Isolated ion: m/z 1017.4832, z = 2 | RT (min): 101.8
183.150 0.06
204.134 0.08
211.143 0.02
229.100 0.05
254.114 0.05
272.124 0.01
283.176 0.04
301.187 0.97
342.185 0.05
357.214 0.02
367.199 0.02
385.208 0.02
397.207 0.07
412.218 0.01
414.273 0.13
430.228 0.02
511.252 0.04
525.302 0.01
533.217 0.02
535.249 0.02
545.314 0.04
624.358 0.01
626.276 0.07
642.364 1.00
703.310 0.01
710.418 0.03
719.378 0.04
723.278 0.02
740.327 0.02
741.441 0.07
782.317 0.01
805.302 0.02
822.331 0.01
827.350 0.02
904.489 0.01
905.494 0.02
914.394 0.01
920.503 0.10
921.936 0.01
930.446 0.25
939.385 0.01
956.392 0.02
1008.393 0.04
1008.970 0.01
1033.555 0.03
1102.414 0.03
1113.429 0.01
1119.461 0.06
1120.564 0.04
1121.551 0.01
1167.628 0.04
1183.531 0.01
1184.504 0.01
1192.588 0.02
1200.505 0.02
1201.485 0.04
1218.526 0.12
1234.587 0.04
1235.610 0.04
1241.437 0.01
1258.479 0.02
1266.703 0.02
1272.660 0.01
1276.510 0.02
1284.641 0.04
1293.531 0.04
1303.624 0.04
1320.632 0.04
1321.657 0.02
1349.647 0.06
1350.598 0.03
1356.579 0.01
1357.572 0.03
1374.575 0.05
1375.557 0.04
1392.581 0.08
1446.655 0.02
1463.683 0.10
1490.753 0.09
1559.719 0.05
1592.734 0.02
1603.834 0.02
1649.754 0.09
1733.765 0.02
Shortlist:
- SSPLGQ[+0.9840]NDNSEYVPMLPGK (0.95)
Modifications: deamidation on Q6; Protein's organism: Homo sapiens; Measured neutral mass: 2032.952 Da; Order not fixed by the main ion series: D8-N9, G18-K19
What each peak is:
* 183.15 = int(PL-CO)
* 204.13 = y2
* 211.14 = int(PL)
* 229.10 = int(PM)
* 254.11 = b3-H2O
* 272.12 = b3
* 283.18 = y3-H2O
* 301.19 = y3
* 342.19 = int(PML)
* 357.21 = a4
* 367.20 = b4-H2O
* 385.21 = b4
* 397.21 = int(PLGQ[+0.9840])
* 414.27 = y4
* 511.25 = int(PLGQ[+0.9840]N)
* 545.31 = y5
* 626.28 = int(PLGQ[+0.9840]ND)
* 642.36 = y6
* 741.44 = y7
* 782.32 = b8-H2O
* 904.49 = y8
* 914.39 = b9
* 921.94 = y17-NH3 2+
* 930.45 = y17 2+
* 1008.97 = precursor-NH3 2+
* 1033.56 = y9
* 1113.43 = b11-NH3
* 1120.56 = y10
* 1276.51 = b12-NH3
* 1293.53 = b12
* 1349.65 = y12
* 1374.58 = b13-H2O
* 1375.56 = b13-NH3
* 1392.58 = b13
* 1446.66 = y13-NH3
* 1463.68 = y13
* 1592.73 = y14
* 1649.75 = y15
* 1733.77 = b16

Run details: Taxon: Homo sapiens. Conditions of this sample: run type: fraction series; material: cell lysate tryptic digest; method: 2D SCX-RP UHPLC-MS/MS, long gradients; fraction: SCX 20 mM salt step. The peptides come from proteins digested with trypsin. Fragmentation was done with HCD.